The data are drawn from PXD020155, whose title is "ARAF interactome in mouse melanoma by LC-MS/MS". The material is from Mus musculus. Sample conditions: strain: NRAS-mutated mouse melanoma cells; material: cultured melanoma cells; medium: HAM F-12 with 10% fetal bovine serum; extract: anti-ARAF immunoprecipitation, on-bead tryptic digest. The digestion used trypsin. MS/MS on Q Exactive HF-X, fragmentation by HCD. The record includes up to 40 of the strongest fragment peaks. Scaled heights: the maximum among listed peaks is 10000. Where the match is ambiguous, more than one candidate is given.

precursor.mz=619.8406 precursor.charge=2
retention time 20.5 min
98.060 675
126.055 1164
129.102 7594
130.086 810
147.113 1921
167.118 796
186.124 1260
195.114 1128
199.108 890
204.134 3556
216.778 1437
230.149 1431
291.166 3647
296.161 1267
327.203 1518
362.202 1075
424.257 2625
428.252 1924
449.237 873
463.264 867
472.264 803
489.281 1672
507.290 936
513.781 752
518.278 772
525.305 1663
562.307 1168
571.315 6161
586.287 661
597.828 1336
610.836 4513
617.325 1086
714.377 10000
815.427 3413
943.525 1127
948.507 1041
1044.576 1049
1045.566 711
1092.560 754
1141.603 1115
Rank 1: PPTKTPPASASGK, 99%
Formula: C54H91N15O18
Theoretical neutral mass: 1237.6667 Da
Mass error: -0.0 ppm
Matched intensity: 89%
Backbone bonds with an ion: 11 of 12
Protein's organism: Mus musculus
Observed mass: 1237.667 Da
Order not shown by the fragments: P7-A8
Ions assigned: y1 +K at 147.113, y2 +G at 204.134, y3 +S at 291.166, y4 +A at 362.202, y5 +S at 449.237, y7 +PA at 617.325, y8 +P at 714.377, y9 +T at 815.427, y10 +K at 943.525, y10++ at 472.264, y11 +T at 1044.576, y12++ +P at 571.315, b2 +PP at 195.114, b3 +T at 296.161, b4 +K at 424.257, b5 +T at 525.305, b10 at 948.507, b11++ +S at 518.278, b12 +G at 1092.560, y1-H2O at 129.102, y1-NH3 at 130.086, y2-H2O at 186.124, y10-H2O++ at 463.264, y11-H2O++ at 513.781, y12-H2O++ at 562.307, b5-H2O at 507.290, a2 at 167.118, precursor-H2O++ at 610.836, PT internal at 199.108, TK internal at 230.149, PTK internal at 327.203, PTKT internal at 428.252